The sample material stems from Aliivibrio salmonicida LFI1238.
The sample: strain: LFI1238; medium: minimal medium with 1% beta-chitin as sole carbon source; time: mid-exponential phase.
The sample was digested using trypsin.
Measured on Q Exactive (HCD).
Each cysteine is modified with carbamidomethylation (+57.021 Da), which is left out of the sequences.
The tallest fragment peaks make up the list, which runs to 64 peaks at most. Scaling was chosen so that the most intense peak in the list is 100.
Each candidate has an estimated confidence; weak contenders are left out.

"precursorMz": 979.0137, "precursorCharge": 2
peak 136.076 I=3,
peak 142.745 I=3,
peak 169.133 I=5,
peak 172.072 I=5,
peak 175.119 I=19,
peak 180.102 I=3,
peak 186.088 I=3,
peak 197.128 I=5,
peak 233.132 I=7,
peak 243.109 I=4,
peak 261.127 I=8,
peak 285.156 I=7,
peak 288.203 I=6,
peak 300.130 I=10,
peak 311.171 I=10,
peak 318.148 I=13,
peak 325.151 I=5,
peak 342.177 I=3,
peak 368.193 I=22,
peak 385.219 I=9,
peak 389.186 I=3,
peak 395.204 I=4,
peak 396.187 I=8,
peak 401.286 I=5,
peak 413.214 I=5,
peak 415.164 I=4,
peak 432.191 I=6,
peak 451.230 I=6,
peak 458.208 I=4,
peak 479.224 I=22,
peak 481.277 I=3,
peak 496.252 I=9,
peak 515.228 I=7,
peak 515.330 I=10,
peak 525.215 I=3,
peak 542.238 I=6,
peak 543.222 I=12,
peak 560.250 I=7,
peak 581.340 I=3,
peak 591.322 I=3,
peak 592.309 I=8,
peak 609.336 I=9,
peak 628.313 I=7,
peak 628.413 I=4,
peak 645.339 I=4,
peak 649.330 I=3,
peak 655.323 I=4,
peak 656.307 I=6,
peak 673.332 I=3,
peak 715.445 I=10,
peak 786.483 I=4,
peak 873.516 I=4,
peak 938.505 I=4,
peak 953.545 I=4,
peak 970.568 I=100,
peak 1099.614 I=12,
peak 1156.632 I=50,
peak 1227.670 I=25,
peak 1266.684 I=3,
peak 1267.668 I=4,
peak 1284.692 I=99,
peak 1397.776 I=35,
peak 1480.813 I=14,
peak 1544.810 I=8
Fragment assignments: 175.119 y1+; 288.203 y2+; 401.286 y3+; 515.330 y4+; 628.413 y5+; 715.445 y6+; 786.483 y7+; 873.516 y8+; 970.568 y9+; 1099.614 y10+; 1156.632 y11+; 1227.670 y12+; 1284.692 y13+; 1397.776 y14+; 1544.810 y15+; 243.109 b3+; 300.130 b4+; 413.214 b5+; 560.250 b6+; 673.332 b7+; 953.545 y9-NH3+; 1266.684 y13-H2O+; 1267.668 y13-NH3+; 1480.813 y15-CH4SO+; 395.204 b5-H2O+; 396.187 b5-NH3+; 496.252 b6-CH4SO+; 542.238 b6-H2O+; 543.222 b6-NH3+; 609.336 b7-CH4SO+; 655.323 b7-H2O+; 656.307 b7-NH3+; 385.219 a5+; 645.339 a7+; 172.072 int(NG); 186.088 int(AN); 233.132 int(LM(ox)-CO); 261.127 int(LM(ox)); 285.156 int(NGL); 318.148 int(GLM(ox)); 389.186 int(M(ox)IGA); 432.191 int(NGLM(ox))
Best match: GANGLM(ox)IGAGEPSASINLIR
Est. probability: 0.99
Molecular formula: C82H141N25O28S
Error: +1.5 ppm
Intensity explained: 81%
Bonds covered: 17 of 19
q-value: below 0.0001
From protein: TonB-dependent iron-siderophore receptor (VSAL_I0137, B6EP95)
Protein positions: 157-176
Taxon: Aliivibrio salmonicida
Neutral mass: 1956.013 Da
Residues the ladder does not order: G1-N3